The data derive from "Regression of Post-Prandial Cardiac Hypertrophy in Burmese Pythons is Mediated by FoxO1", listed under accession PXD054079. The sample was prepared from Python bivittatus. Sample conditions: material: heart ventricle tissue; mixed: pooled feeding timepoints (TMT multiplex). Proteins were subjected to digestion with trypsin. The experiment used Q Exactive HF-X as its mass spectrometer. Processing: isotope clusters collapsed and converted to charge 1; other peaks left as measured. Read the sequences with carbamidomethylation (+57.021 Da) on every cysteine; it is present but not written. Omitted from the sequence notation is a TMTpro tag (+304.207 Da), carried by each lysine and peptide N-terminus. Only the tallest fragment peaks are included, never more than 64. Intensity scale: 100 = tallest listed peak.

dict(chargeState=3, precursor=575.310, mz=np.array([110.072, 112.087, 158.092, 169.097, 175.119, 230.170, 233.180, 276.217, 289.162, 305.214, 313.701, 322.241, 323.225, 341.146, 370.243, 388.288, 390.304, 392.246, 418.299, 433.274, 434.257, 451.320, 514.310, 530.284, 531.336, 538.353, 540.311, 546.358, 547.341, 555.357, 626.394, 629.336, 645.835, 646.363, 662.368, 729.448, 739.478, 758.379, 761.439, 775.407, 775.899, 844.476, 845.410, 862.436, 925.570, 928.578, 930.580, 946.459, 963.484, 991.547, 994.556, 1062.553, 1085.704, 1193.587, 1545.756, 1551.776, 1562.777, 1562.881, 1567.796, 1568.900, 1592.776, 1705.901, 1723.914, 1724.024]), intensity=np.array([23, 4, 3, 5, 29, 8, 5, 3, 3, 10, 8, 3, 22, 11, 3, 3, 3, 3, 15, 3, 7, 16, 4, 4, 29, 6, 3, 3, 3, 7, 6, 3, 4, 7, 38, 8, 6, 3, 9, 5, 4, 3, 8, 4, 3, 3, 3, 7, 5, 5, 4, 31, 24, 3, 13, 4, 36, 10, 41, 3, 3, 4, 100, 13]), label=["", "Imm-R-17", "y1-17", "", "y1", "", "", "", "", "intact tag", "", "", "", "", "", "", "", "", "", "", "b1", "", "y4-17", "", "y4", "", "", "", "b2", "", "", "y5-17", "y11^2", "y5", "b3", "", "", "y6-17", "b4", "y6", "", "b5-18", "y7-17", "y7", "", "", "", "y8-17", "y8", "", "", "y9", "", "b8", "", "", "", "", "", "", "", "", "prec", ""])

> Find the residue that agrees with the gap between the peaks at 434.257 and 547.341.
The gap comes to 113.084. The residue that fits is leucine or isoleucine (L/I), residue mass 113.084.

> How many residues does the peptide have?
12 residues.

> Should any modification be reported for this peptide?
No modification to report.

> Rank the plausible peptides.
ELDVTSEDSIRR
Confidence: very high

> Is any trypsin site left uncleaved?
1, namely after R11.